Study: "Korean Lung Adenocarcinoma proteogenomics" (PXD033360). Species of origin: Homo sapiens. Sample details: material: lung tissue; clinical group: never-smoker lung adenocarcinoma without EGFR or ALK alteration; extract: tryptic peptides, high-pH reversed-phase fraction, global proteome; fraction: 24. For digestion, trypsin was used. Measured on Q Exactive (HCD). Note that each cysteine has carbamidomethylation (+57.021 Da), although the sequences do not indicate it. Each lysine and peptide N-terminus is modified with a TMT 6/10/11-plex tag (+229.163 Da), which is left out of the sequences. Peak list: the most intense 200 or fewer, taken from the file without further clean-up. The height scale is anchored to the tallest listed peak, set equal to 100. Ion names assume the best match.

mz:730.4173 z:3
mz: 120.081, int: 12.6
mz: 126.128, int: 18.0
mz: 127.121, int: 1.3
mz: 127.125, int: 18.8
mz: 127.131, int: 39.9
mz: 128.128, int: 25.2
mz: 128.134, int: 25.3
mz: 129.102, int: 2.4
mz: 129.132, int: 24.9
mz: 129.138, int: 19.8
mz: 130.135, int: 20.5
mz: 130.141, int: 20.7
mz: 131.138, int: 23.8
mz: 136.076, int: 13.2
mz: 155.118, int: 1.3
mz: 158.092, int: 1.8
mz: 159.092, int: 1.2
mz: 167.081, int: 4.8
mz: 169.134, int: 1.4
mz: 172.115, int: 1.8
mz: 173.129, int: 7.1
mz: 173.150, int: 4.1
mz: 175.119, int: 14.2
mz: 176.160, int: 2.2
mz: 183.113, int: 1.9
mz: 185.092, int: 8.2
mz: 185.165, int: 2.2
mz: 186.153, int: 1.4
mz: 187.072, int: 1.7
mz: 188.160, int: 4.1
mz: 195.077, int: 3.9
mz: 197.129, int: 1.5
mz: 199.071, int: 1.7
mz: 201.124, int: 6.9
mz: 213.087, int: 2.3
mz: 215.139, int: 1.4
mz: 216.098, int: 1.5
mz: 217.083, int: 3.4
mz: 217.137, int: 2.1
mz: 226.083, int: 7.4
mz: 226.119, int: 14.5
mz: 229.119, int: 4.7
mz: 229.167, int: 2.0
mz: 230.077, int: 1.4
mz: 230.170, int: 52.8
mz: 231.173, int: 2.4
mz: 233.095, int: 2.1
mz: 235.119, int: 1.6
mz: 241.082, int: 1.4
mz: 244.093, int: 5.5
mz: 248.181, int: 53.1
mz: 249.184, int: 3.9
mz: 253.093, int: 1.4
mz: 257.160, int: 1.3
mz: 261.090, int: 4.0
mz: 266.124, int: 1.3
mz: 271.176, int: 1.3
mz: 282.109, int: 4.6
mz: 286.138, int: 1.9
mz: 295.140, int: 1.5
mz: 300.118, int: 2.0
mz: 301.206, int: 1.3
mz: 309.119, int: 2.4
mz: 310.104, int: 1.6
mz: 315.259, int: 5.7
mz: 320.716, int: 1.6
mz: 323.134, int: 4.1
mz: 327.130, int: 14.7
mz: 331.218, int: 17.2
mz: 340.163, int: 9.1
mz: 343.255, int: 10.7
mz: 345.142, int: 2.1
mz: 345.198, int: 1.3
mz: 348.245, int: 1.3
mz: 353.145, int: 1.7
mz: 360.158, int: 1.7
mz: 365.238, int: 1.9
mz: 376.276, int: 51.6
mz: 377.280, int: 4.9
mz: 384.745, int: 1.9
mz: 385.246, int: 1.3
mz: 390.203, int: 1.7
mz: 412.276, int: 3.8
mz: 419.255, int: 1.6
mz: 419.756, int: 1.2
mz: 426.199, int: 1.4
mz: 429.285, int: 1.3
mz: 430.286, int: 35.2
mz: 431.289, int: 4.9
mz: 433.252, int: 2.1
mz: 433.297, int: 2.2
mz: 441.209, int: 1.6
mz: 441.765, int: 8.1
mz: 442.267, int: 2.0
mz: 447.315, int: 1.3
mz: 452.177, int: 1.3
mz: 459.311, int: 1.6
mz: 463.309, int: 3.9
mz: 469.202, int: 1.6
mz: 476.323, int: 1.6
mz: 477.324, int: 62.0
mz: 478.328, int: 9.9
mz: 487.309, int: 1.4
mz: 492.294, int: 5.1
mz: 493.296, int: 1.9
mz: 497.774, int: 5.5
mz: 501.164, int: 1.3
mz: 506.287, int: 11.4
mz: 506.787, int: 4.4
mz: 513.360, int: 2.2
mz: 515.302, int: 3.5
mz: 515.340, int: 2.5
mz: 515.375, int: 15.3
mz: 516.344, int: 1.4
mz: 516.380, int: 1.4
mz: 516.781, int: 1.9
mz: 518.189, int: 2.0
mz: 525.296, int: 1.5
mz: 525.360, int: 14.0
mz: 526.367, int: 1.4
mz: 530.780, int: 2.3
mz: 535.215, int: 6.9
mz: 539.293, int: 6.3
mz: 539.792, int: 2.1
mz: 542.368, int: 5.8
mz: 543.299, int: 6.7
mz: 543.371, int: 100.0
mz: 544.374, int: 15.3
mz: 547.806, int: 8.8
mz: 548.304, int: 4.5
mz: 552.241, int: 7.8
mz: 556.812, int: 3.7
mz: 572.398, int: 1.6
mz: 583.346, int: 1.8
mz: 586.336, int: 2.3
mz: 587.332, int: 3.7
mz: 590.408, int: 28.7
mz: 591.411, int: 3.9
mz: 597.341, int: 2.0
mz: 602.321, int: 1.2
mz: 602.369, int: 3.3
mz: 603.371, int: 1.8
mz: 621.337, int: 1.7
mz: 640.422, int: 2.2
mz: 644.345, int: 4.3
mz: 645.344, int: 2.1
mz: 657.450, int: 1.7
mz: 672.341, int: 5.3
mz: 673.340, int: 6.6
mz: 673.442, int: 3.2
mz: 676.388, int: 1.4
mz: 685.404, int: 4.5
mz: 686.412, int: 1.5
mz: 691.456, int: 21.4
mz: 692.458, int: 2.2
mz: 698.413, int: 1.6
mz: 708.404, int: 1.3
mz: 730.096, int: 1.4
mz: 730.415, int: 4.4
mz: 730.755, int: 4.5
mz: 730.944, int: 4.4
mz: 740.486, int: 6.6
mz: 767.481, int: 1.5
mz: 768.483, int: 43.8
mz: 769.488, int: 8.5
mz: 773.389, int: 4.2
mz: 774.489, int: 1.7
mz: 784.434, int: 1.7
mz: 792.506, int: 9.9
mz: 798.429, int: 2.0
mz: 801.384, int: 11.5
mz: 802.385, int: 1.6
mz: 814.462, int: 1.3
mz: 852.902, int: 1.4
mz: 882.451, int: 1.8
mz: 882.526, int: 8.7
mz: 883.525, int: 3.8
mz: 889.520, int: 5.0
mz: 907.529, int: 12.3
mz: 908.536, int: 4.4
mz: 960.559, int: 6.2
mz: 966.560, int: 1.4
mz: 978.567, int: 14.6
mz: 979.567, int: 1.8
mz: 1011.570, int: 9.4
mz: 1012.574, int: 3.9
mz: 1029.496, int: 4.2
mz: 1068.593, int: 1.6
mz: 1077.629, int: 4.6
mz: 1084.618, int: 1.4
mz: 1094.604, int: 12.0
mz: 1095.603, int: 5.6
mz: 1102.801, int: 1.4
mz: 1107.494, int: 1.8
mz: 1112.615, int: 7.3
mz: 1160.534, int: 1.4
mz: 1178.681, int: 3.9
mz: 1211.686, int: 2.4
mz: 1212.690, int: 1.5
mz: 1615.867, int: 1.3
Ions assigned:
126.128 reporter ion
127.121 reporter ion
127.125 reporter ion
127.131 reporter ion
128.128 reporter ion
128.134 reporter ion
129.132 reporter ion
129.138 reporter ion
130.135 reporter ion
130.141 reporter ion
131.138 reporter ion
173.129 int(SL-28)
183.113 int(SL-18)
187.072 int(AD)
197.129 int(TL-18)
199.071 int(DT-18)
201.124 int(SL)
215.139 int(TL)
216.098 int(NE-28)
217.083 int(DT)
226.083 int(NE-18)
226.119 int(PQ)
230.170 whole tag
231.173 whole tag isotope
244.093 int(NE)
286.138 int(VAD)
315.259 a1
327.130 int(NET-18)
340.163 int(PQN)
343.255 b1
345.142 int(NET)
376.276 y1
377.280 y1 isotope
412.276 b2-18
430.286 b2
431.289 b2 isotope
459.311 y2-18
469.202 int(PQNE)
477.324 y2
478.328 y2 isotope
515.375 a3
516.380 a3 isotope
525.360 b3-18
526.367 b3-18 isotope
543.371 b3
544.374 b3 isotope
572.398 y3-18
590.408 y3
591.411 y3 isotope
640.422 b4
673.442 y4-18
691.456 y4
692.458 y4 isotope
730.415 precursor(3+)
730.755 precursor(3+) isotope
740.486 a5
768.483 b5
769.488 b5 isotope
774.489 y5-18
792.506 y5
882.526 b6
883.525 b6 isotope
889.520 y6-18
907.529 y6
908.536 y6 isotope
960.559 y7-18
978.567 y7
979.567 y7 isotope
1011.570 b7
1012.574 b7 isotope
1077.629 y8
1084.618 a8
1094.604 b8-18
1095.603 b8-18 isotope
1112.615 b8
1178.681 y9
1211.686 b9
1212.690 b9 isotope
Candidate: LSLPQNETVADTTLTK
ID confidence: confident, 99%
Precursor error: -2.6 ppm | Intensity explained: 69% | Cleavages seen: 15 of 15 | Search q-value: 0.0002 | Protein: Echinoderm microtubule-associated protein-like 4 (EML4, Q9HC35) | Measured neutral mass: 2188.230 Da | Order not fixed by the main ion series: none